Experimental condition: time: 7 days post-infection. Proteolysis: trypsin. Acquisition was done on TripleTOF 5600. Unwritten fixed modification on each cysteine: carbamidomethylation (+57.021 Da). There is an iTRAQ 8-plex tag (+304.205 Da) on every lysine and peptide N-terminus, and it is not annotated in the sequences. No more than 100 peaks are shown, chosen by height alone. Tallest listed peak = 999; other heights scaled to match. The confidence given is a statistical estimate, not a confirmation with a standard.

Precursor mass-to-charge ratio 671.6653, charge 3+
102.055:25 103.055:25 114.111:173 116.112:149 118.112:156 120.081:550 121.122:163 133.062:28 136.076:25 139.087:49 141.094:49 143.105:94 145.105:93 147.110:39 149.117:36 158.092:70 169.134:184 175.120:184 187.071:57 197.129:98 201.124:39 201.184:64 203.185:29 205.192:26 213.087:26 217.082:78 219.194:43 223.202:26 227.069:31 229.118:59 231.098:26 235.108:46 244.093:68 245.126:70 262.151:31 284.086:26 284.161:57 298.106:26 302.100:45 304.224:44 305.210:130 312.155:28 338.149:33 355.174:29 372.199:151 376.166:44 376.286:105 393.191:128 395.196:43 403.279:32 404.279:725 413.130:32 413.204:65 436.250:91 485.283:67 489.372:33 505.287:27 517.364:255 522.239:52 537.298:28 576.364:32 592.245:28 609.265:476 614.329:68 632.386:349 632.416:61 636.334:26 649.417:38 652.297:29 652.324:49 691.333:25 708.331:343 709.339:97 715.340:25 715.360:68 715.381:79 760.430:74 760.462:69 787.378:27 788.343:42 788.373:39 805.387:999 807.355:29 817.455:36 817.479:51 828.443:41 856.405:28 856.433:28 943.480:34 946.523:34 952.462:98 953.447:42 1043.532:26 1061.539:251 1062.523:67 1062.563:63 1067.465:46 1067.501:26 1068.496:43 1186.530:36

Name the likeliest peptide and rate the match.
VLDQGEDFPVSEMSR
Confidence: secure
Other contenders: nothing close

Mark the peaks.
102.055: Imm-E, 114.111: reporter, 116.112: reporter, 118.112: reporter, 121.122: reporter, 158.092: y1-NH3, 169.134: int PV-CO, 175.120: y1, 187.071: int GE, 197.129: int PV, 201.124: int LD-CO, 217.082: int SE, 229.118: int LD, 244.093: int DQ, 245.126: y2-NH3, 262.151: y2, 284.086: int GED-H2O, 284.161: int PVS, 302.100: int GED, 305.210: cleaved tag, 376.166: y3-NH3, 376.286: a1, 393.191: y3, 404.279: b1, 413.204: int PVSE, 489.372: a2, 517.364: b2, 522.239: y4, 592.245: y5-NH3, 609.265: y5, 632.386: b3, 708.331: y6, 709.339: y6+i, 760.462: b4, 787.378: y7-H2O, 788.373: y7-NH3, 805.387: y7, 817.479: b5, 946.523: b6, 952.462: y8, 1043.532: b7-H2O, 1061.539: b7, 1067.465: y9